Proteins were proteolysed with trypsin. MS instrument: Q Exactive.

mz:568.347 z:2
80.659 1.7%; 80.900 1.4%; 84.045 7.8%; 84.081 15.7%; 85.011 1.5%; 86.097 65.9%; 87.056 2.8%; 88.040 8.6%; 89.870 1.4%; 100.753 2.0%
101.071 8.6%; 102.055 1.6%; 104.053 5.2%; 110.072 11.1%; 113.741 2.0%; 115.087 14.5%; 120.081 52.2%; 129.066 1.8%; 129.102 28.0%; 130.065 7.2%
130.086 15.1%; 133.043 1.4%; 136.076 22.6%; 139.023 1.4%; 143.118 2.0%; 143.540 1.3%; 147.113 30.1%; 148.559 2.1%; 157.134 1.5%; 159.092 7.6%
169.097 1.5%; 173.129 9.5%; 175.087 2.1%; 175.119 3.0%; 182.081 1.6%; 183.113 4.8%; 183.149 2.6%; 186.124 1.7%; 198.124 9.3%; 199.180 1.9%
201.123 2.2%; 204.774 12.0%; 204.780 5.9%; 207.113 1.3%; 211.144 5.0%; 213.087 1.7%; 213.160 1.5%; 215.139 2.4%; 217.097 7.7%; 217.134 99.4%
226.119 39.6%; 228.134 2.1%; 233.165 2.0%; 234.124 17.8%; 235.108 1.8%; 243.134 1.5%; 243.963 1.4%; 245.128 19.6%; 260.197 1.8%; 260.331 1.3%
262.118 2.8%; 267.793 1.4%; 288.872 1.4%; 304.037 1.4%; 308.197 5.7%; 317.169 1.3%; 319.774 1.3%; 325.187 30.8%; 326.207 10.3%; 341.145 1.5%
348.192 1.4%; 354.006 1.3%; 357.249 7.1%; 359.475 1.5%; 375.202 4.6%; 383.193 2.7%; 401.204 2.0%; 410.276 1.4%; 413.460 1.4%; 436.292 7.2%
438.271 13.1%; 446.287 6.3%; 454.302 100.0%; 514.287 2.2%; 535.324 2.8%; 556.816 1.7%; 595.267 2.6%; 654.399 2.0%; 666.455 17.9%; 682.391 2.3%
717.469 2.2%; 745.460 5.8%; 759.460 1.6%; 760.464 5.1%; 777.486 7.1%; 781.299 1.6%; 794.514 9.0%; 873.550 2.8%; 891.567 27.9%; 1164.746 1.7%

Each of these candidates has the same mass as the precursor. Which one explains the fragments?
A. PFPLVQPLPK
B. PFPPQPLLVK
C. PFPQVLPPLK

C.

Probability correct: 0.99
Peaks accounted for: 454.302 = y4; 217.134 = a2; 86.097 = imm. L/I; 120.081 = imm. F; 226.119 = PQ internal; 325.187 = PQV internal; 147.113 = y1; 129.102 = y1-18; 891.567 = y8; 245.128 = b2; 666.455 = y6; 84.081 = imm. K-17; 130.086 = y1-17; 438.271 = PQVL internal; 198.124 = PQ-28 internal; 794.514 = y7; 101.071 = imm. Q; 84.045 = imm. Q-17; 436.292 = y4-18; 777.486 = y7-17; 357.249 = y3; 446.287 = y8^2; 308.197 = LPP internal; 211.144 = LP internal; 535.324 = PQVLP internal; 183.149 = LP-28 internal; 682.391 = b6; 228.134 = QV internal; 654.399 = a6; 260.197 = y2; 213.160 = VL internal